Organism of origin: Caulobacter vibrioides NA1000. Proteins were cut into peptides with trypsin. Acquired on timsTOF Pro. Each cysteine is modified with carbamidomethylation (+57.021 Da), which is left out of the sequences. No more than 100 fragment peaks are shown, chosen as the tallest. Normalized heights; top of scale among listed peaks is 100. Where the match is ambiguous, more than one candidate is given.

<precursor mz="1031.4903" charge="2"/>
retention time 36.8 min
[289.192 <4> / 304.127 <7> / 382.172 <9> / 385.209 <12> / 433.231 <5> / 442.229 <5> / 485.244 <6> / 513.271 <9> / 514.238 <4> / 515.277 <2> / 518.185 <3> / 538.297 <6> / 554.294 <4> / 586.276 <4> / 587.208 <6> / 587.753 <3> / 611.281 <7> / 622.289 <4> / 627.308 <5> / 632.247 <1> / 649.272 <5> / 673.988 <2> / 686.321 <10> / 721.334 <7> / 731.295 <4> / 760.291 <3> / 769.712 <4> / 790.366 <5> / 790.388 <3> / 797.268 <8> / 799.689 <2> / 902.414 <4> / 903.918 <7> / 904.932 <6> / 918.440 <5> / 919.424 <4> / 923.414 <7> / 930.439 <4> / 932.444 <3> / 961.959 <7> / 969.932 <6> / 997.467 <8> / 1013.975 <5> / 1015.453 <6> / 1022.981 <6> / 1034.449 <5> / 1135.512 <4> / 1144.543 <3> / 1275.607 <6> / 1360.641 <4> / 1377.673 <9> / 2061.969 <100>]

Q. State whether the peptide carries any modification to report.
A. Yes, namely oxidation on M14.

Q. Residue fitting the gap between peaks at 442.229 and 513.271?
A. Peak-to-peak difference 71.042; matches alanine (A), residue mass 71.037.

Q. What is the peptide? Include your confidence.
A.
- AALEGANYQDVMIM[+15.9949]SYAAK: fairly confident

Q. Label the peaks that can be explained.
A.
ion	m/z
y3	289.192
b4	385.209
b5	442.229
b6	513.271
b7	627.308
y6	686.321
b8	790.366
y16++	903.918
b9	918.440
y8	930.439
b10-H2O	1015.453
precursor-NH3++	1022.981
y10	1144.543
precursor	2061.969

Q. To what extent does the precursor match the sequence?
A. +5.5 ppm, based on a calculated m/z of 1031.4846.

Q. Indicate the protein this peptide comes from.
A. Delta-aminolevulinic acid dehydratase (CCNA_01409, A0A0H3C809), residues 184 to 202.

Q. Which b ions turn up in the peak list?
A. b4, b5, b6, b7, b8 and b9.

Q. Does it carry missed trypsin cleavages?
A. No, none.